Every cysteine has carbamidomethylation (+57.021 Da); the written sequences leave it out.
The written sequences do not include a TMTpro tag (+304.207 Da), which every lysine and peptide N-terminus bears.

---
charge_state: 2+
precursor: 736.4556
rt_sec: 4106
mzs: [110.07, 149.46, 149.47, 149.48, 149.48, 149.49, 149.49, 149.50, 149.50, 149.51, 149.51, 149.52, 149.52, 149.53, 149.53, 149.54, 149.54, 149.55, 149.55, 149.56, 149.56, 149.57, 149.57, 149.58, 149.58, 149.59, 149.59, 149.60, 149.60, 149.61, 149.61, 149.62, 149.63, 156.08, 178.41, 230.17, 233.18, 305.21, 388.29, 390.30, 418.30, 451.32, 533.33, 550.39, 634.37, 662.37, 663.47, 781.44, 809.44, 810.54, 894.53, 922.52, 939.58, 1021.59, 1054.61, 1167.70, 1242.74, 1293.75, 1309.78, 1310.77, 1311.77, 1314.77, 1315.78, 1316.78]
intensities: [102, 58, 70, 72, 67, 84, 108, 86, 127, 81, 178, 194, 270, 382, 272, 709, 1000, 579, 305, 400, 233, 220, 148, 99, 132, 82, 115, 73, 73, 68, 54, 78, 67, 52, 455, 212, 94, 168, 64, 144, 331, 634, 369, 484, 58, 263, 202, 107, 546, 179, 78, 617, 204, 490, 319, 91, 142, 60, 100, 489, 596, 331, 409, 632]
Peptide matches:
* LDEFLVK 90%
* IDEFIVK 5%
Mass alone cannot separate the I and L versions.
PTMs: only the fixed ones; Observed mass: 1470.897 Da; Order not fixed by the main ion series: none
Fragment annotation under the best match:
whole tag 305.21
a1 390.30
b1 418.30
y1 451.32
b2 533.33
y2 550.39
a3 634.37
b3 662.37
y3 663.47
a4 781.44
b4 809.44
y4 810.54
a5 894.53
b5 922.52
y5 939.58
b6 1021.59
y6 1054.61

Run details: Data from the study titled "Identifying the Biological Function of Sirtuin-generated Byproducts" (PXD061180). Taxon: Homo sapiens. Sample details: strain: HCT116; material: cell lysate; extract: soluble fraction after 48-58 °C heat gradient; multiplexed treatments: water control, O-acetyl-ADP-ribose, ADP-ribose, nicotinamide, NAD, AMP (1 mM each). Digestion of the proteins employed trypsin. These are HCD spectra acquired on Orbitrap Fusion Lumos.